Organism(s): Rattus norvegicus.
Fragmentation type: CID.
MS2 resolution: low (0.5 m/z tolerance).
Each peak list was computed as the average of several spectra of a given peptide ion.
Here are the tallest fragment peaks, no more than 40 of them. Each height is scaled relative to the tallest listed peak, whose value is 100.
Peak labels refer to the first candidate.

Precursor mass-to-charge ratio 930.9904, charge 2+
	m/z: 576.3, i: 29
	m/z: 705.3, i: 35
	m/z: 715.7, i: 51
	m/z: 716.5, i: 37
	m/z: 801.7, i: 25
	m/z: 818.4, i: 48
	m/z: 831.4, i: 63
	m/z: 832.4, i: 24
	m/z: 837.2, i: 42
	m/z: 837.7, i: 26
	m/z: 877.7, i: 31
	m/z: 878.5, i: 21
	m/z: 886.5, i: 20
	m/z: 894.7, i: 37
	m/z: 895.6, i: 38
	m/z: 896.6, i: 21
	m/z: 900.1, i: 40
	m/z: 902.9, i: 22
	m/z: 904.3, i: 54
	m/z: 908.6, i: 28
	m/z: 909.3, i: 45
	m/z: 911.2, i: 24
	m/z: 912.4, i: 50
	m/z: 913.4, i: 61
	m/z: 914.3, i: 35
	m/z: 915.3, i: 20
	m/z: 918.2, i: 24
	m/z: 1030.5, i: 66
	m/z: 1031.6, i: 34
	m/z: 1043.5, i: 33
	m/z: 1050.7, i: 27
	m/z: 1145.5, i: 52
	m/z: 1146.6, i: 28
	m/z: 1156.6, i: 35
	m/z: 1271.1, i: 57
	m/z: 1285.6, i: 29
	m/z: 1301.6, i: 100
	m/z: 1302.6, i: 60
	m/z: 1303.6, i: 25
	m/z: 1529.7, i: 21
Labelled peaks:
m/z 576.3: y5
m/z 705.3: y6
m/z 715.7: y13++
m/z 801.7: y15++
m/z 818.4: y7
m/z 831.4: b9
m/z 832.4: b9 M+1
m/z 837.2: y16++
m/z 912.4: b10-H2O
m/z 1030.5: y9
m/z 1031.6: y9 M+1
m/z 1043.5: b11
m/z 1145.5: y10
m/z 1146.6: y10 M+1
m/z 1156.6: b12
m/z 1285.6: b13
m/z 1301.6: y12
m/z 1302.6: y12 M+1
m/z 1529.7: b15
Ranking:
1. TSAGDKGVDVIIEMLANK: confident
Modified residues: none | Chemical formula: C79H137N21O28S | Calculated monoisotopic mass: 1859.9663 Da | Protein: Quinone oxidoreductase (Cryz, Q6AYT0) | Stretches of unproven order: T1-S2, G4-D5, G7-V8, V10-I11, M14-L15, A16-K18